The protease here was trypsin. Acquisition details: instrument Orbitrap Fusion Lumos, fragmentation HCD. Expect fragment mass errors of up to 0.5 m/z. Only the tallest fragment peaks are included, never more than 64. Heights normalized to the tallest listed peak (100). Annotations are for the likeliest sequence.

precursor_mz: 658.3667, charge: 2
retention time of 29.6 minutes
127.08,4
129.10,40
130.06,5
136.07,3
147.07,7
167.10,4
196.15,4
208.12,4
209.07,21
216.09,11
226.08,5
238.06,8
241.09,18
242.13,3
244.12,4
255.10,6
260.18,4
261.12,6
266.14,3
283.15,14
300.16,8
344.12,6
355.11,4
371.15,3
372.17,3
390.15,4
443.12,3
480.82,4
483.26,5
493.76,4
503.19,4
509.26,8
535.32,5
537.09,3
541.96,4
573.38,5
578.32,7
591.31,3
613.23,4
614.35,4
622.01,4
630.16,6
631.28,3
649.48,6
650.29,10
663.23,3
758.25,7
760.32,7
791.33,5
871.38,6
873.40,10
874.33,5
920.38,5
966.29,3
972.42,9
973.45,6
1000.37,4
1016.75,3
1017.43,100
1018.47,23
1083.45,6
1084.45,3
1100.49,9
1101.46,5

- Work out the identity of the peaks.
  147.07  y(1)
261.12  y(2)
390.15  y(3)
503.19  y(4)
760.32  y(6)
873.40  y(7)
972.42  y(8)
1100.49  y(9)
216.09  b(2)
344.12  b(3)
443.12  b(4)
129.10  y(1)-H2O
244.12  y(2)-NH3
613.23  y(5)-H2O
1083.45  y(9)-NH3
650.29  precursor-NH3++
874.33  y(7) M+1
973.45  y(8) M+1
1084.45  y(9)-NH3 M+1
1101.46  y(9) M+1

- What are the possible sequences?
  SKQVIEQLENK
Estimated confidence: almost certain

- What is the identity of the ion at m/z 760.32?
  mz=760.32; ion=y(6); description=the last 6 residues (EQLENK), charge 1+